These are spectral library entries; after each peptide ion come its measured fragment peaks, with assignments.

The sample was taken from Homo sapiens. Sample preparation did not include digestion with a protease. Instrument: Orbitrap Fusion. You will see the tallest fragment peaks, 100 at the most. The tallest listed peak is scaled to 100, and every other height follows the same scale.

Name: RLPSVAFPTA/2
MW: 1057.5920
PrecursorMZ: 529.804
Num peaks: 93
84.044 2
84.081 4
86.096 21 imm(L/I)
90.054 1 y1
98.060 1
110.071 2
112.087 1 imm(R-NH3)
116.071 1
118.086 2
120.081 15 imm(F)
126.055 1
129.102 3
132.101 3
136.075 3
143.118 2 internal-VA-CO
155.118 1
157.109 1
157.133 1
166.086 1
171.112 6 internal-VA
173.092 1 y2-H2O
173.128 10
173.477 1
173.487 4
181.097 1 internal-PT-H2O
183.149 1
185.129 1
185.166 1
191.103 5 y2
197.129 1
199.108 8 internal-PT
199.181 3
201.087 2
201.123 4
219.116 2
219.134 2
220.155 1
225.171 4
227.175 3
242.198 1 a2
243.134 1
248.149 5
253.166 2 b2-NH3
269.135 1
270.192 2 b2
288.155 36 y3
292.175 1
311.688 1
380.228 3
386.229 2 b7(2+)
425.863 1
428.262 2
430.193 2
435.223 3 y4
449.767 1
454.278 2 b4
480.091 1
484.779 1
488.706 3
497.257 1
497.711 2
512.304 3
515.332 1
525.182 2
525.314 2
525.352 3 a5
539.282 6
553.346 10 b5
555.047 1
579.366 2
583.320 1
596.389 11 a6
602.376 2
607.359 1 b6-NH3
622.369 4
624.383 30 b6
629.371 5
694.809 1
719.419 23
726.427 3
743.455 38 a7
744.399 4
771.450 100 b7
811.399 2
832.505 6
857.480 8
868.506 8 b8
969.553 13 b9
1010.603 2
1038.439 11
1040.589 50
1057.509 10
1058.598 44 prec
Chance of being right: 0.99

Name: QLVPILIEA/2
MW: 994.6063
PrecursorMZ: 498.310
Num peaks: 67
84.044 15 imm(E-H2O)
84.997 2
86.097 100 imm(L/I)
90.055 17 y1
95.446 3
102.055 20 imm(E)
120.081 5
127.572 3
128.445 3
133.087 3
136.076 4
144.549 3
155.082 7
171.113 4
173.482 19
183.150 15 internal-PI-CO
185.254 3
197.129 5 internal-VP
201.088 67 y2-H2O
211.145 22 internal-PI
214.155 6 a2
218.001 3
219.098 27 y2
220.809 3
222.669 3
224.140 7 b2-H2O
227.177 3 internal-IL
242.151 21 b2
243.134 12 internal-IE
262.236 3
268.225 3
297.101 4
322.387 3
322.617 3
323.210 8 b3-H2O
324.230 19 internal-PIL
332.183 7 y3
338.170 5
341.220 24 b3
355.235 8
389.768 2
423.297 6 internal-LVPI
437.318 4
442.174 4
452.288 8
454.171 5
454.291 4
463.198 5
479.725 5
483.698 5
534.335 5 b5-NH3
536.376 5
551.356 8 b5
565.371 8
581.486 5
646.433 8 b6-H2O
648.412 5
655.010 5
659.260 4
664.441 72 b6
678.454 5
707.256 5
759.514 5 b7-H2O
777.525 87 b7
906.568 31 b8
996.410 87
996.494 13
Chance of being right: 0.99

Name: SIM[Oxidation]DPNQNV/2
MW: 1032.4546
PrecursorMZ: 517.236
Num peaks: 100
84.044 10 imm(Q-NH3)
86.096 15 imm(L/I)
87.055 16 imm(N)
101.071 9 imm(Q)
110.071 3
115.086 3
118.086 13 y1
127.087 3
152.071 5
169.097 3
173.092 3
173.129 63 a2
173.478 4
173.487 4
184.108 3 internal-PN-CO
186.124 5
187.144 5
199.071 5
201.124 20 b2
212.103 16 internal-PN
214.119 3 y2-H2O
215.102 11 y2-NH3
215.140 3
226.083 5
227.067 3
229.130 3
232.129 25 y2
239.090 3
257.196 3
263.070 33 internal-M[Oxidation]D
280.130 4
305.646 4
315.134 4
323.136 4
340.162 13 internal-PNQ
346.158 4
348.160 17 b3
360.189 3 y3
361.162 3
376.156 4 internal-IM[Oxidation]D
395.145 8
395.166 3
399.189 3 b4-CH4SO
401.675 6
421.135 3
427.189 3
437.180 6
438.164 6
441.669 4
444.698 4
445.175 4 b4-H2O
454.208 5 internal-PNQN
455.190 16 internal-DPNQ
463.188 44 b4
474.166 5 internal-M[Oxidation]DPN
478.763 3
485.240 6 prec-CH4SO(2+)
486.215 3
494.233 3
499.762 3
500.211 7
508.231 14 prec-H2O(2+)
537.233 4
554.259 6 y5-NH3
560.243 5 b5
569.236 4
570.221 4
571.286 21 y5
602.227 8
610.286 3 b6-CH4SO
669.286 5 y6-NH3
674.284 27 b6
686.313 8 y6
691.310 4
699.240 4
700.229 4
716.268 5
717.258 5
719.370 6
738.346 4 b7-CH4SO
778.424 5
784.332 4 b7-H2O
785.319 7 b7-NH3
802.344 51 b7
816.324 5 y7-NH3
818.323 6
818.441 6
833.348 9 y7
838.298 6
849.461 3
853.372 3
882.334 3
899.360 23 b8-NH3
901.339 3
916.387 68 b8
917.374 100
988.447 18
1016.442 68
1033.466 65 prec
1033.547 33
Chance of being right: 0.99